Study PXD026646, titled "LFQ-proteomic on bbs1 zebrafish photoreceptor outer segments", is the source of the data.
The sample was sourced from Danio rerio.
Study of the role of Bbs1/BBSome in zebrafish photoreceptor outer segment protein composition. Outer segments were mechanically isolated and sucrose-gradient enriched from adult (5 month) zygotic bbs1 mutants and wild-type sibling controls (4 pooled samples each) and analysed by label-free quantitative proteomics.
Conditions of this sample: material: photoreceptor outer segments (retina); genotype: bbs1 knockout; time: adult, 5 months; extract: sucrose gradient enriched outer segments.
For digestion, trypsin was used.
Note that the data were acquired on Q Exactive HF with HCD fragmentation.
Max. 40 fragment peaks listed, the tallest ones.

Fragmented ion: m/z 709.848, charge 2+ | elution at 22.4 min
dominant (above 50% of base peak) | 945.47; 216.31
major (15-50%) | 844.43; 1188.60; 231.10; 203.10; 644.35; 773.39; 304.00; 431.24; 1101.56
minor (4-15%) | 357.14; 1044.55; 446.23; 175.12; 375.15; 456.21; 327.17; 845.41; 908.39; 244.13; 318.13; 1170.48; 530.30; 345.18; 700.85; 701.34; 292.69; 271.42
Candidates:
1. TESGVTAENVQQR: 99%
Molecular formula: C56H95N19O24
Cleavages seen: 10 of 12
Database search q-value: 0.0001
From protein: Uncharacterized protein misp3 (misp3, A0A8M1QUZ6)
Position in protein: 249-261
Order not shown by the fragments: T1-E2
Identified fragments: {"y_1": 175.12, "a_2": 203.10, "b_2": 231.10, "int SGV": 244.13, "b_3": 318.13, "int SGVT": 345.18, "b_4-H2O": 357.14, "b_4": 375.15, "y_3": 431.24, "b_5-H2O": 456.21, "y_4": 530.30, "y_5": 644.35, "prec-H2O²⁺": 700.85, "prec-NH3²⁺": 701.34, "y_6": 773.39, "y_7": 844.43, "y_8": 945.47, "y_9": 1044.55, "y_10": 1101.56, "y_11": 1188.60}